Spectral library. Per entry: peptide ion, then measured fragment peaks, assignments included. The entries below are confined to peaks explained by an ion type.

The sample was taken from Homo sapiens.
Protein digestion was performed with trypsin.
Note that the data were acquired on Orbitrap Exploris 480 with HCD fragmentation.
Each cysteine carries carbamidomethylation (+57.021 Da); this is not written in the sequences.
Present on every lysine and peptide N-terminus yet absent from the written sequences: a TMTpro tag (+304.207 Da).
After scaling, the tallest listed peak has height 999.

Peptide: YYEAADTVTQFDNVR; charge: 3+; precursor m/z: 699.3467
115.09 [52] int AA-CO
120.08 [51] F immonium
136.08 [194] Y immonium
143.08 [75] int AA
158.09 [48] y1-NH3
173.13 [105] int TV-CO
175.12 [260] y1
187.07 [50] int AD
189.09 [42] int DT-CO
199.07 [107] int DT-H2O
201.12 [46] int TV
212.10 [27] int TQ-H2O
217.08 [76] int DT
230.08 [39] int DN
230.11 [118] int TQ
257.16 [37] y2-NH3
258.11 [67] int AAD
270.11 [109] int ADT-H2O
274.19 [69] y2
288.12 [30] int ADT
293.11 [50] int YE
305.21 [62] tag ion
371.20 [67] y3-NH3
377.15 [54] int FDN
380.69 [148] y6-H2O²⁺
388.23 [358] y3
440.28 [80] a1
468.28 [471] b1
486.23 [30] y4-NH3
503.26 [147] y4
603.35 [50] a2
631.34 [443] b2
650.33 [394] y5
732.39 [96] a3
760.38 [999] b3
778.38 [248] y6
803.42 [58] a4
813.41 [36] b4-H2O
831.42 [558] b4
861.42 [27] y7-H2O
862.41 [29] y7-NH3
879.43 [760] y7
902.46 [173] b5
978.50 [134] y8
1017.48 [239] b6
1079.55 [86] y9
1100.52 [135] b7-H2O
1118.53 [56] b7
1176.56 [27] y10-H2O
1194.57 [72] y10
ID confidence: firm

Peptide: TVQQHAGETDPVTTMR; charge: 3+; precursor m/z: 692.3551
110.07 [999] H immonium
158.09 [25] y1-NH3
169.13 [34] int PV-CO
175.12 [138] y1
181.11 [45] int HA-CO
197.13 [30] int PV
209.10 [69] int HA
228.13 [18] int VQ
266.12 [24] int QH
280.17 [18] int PVT-H2O
289.13 [36] y2-NH3
298.18 [26] int PVT
306.16 [19] y2
390.18 [18] y3-NH3
399.22 [21] int PVTT
406.26 [182] b1
407.21 [25] y3
441.24 [30] b5-NH3²⁺
449.76 [104] b5²⁺
477.34 [34] a2
485.28 [48] b6²⁺
487.32 [27] b2-H2O
491.23 [27] y4-NH3
505.33 [253] b2
508.25 [44] y4
513.79 [36] b7²⁺
578.31 [23] b8²⁺
605.39 [41] a3
607.32 [16] y5
633.39 [338] b3
677.34 [16] b10-H2O²⁺
686.34 [62] b10²⁺
704.38 [950] y6
733.45 [82] a4
761.45 [391] b4
819.40 [29] y7
920.45 [60] y8
1049.49 [26] y9
1088.50 [15] y10-H2O
1106.51 [195] y10
1177.55 [182] y11
1314.61 [53] y12
ID confidence: firm

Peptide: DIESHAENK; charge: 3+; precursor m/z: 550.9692
110.07 [999] H immonium
305.21 [153] tag ion
420.24 [143] b1
443.73 [75] b5²⁺
451.32 [118] y1
479.25 [34] b6²⁺
533.32 [102] b2
565.36 [84] y2
634.37 [36] a3
662.37 [208] b3
676.40 [25] y3-H2O
694.40 [100] y3
721.40 [29] a4
731.39 [95] b4-H2O
749.40 [250] b4
765.44 [102] y4
ID confidence: firm

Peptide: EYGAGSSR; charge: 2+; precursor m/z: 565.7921
112.09 [237] R-NH3 immonium
136.08 [330] Y immonium
158.09 [304] y1-NH3
175.12 [999] y1
245.12 [169] y2-NH3
262.15 [99] y2
305.21 [177] tag ion
332.16 [74] y3-NH3
389.18 [73] y4-NH3
406.20 [63] y4
406.26 [65] a1
434.26 [202] b1
460.22 [51] y5-NH3
477.24 [61] y5
517.24 [104] y6-NH3
534.26 [111] y6
597.32 [52] b2
654.34 [223] b3
680.30 [103] y7-NH3
697.33 [469] y7
725.38 [95] b4
782.40 [132] b5
869.43 [66] b6
ID confidence: firm

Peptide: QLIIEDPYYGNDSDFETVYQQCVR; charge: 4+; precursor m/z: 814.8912
120.08 [517] F immonium
136.08 [999] Y immonium
175.12 [307] y1
185.09 [62] int DP-CO
213.09 [137] int DP
215.14 [62] int IE-CO
233.13 [337] int PY-CO
243.13 [75] int IE
261.12 [160] int PY
274.19 [70] y2
292.13 [68] int YQ
305.21 [132] tag ion
358.16 [113] int IED
433.27 [519] b1
434.22 [131] y3
518.36 [83] a2
546.36 [866] b2
562.28 [218] y4
631.45 [139] a3
659.44 [941] b3
673.31 [78] y5-NH3
690.34 [294] y5
772.53 [263] b4
853.40 [700] y6
901.57 [144] b5
952.47 [151] y7
1016.59 [440] b6
1053.51 [231] y8
1182.56 [108] y9
1329.63 [80] y10
ID confidence: firm